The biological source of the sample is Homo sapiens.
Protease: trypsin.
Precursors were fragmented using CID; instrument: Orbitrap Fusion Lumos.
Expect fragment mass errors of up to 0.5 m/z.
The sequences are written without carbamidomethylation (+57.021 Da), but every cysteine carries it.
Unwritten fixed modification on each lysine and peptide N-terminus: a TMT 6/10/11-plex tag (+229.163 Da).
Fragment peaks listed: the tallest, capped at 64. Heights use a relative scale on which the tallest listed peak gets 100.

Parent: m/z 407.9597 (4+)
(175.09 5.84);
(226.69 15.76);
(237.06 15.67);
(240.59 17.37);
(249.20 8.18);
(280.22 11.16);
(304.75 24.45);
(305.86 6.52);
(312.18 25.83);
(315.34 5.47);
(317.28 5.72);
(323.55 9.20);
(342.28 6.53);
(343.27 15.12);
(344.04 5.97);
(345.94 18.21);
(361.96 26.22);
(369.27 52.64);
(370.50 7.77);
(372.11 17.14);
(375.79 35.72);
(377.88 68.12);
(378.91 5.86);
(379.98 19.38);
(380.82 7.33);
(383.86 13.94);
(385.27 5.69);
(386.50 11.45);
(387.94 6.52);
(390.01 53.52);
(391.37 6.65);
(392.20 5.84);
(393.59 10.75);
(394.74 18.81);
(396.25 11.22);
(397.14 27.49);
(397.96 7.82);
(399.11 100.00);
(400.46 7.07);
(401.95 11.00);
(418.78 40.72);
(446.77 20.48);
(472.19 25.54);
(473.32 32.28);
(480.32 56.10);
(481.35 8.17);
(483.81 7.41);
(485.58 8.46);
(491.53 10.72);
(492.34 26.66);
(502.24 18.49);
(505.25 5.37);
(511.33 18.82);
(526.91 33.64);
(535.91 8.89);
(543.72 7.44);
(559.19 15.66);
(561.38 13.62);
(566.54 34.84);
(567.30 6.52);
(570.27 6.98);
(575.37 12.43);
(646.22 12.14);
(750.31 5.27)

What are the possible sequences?
IHQEVFSSCHR
Certainty: 99%
Close rivals: -

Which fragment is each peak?
  175.09 y1
  312.18 y2
  472.19 y3
  559.19 y4
  280.22 y4++
  646.22 y5
  323.55 y5++
  397.14 y6++
  446.77 y7++
  511.33 y8++
  575.37 y9++
  343.27 b1
  480.32 b2
  304.75 b3++
  369.27 b4++
  418.78 b5++
  492.34 b6++
  535.91 b7++
  526.91 b7-H2O++
  481.35 b2 M+1